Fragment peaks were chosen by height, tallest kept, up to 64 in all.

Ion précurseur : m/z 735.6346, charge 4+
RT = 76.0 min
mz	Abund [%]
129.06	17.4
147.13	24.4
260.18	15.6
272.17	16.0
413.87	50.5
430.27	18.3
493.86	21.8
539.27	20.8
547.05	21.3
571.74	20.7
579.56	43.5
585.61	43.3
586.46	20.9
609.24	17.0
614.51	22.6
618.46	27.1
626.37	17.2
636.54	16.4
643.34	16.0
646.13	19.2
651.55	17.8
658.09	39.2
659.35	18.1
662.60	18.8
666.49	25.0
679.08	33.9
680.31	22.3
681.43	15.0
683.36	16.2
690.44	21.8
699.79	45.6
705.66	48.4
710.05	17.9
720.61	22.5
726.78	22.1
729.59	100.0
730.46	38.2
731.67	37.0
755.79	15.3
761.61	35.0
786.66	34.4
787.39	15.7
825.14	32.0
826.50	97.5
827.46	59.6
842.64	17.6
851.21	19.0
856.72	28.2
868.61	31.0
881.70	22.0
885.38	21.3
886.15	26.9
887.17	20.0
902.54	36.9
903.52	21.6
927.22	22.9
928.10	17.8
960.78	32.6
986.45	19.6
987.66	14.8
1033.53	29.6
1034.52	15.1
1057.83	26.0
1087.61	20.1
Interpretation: RLEQVFEMHGETPKAVTC(cam)PAIDGIIK
Confidence in the match: confident, 99%
Molecular formula: C129H211N35O39S2 | Calculated monoisotopic mass: 2938.5045 Da | Precursor error: +1.6 ppm | Bond coverage: 12 of 25 | Measured neutral mass: 2938.509 Da | Stretches of unproven order: R1-V5, F6-E7, H9-G10, T12-V16, P19-A20, I21-D22, G23-I24
Fragment ions: {"129.06": "a1 or y1-H2O", "147.13": "y1", "260.18": "y2", "413.87": "y8++", "430.27": "y4", "493.86": "y9++", "585.61": "b15+++ or b9++", "614.51": "b10++", "626.37": "b5", "636.54": "y18+++", "679.08": "b11++", "705.66": "b18+++", "729.59": "y7 or b12++", "761.61": "b20+++", "826.50": "y8", "827.46": "y8 13C", "868.61": "b15-H2O++", "902.54": "b7", "903.52": "b7 13C", "927.22": "b16++", "986.45": "y9", "1033.53": "b8", "1034.52": "b8 13C", "1057.83": "b18++", "1087.61": "y10"}

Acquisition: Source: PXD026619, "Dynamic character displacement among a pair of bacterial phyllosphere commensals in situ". Organisms in this study: Rhizobium sp. Leaf68 and Sphingomonas sp. Leaf257. Peptides were produced with trypsin as the protease. The instrument in this experiment was Orbitrap Fusion; ions were fragmented by HCD. Fragments were measured at unit resolution, so match them within 0.5 m/z.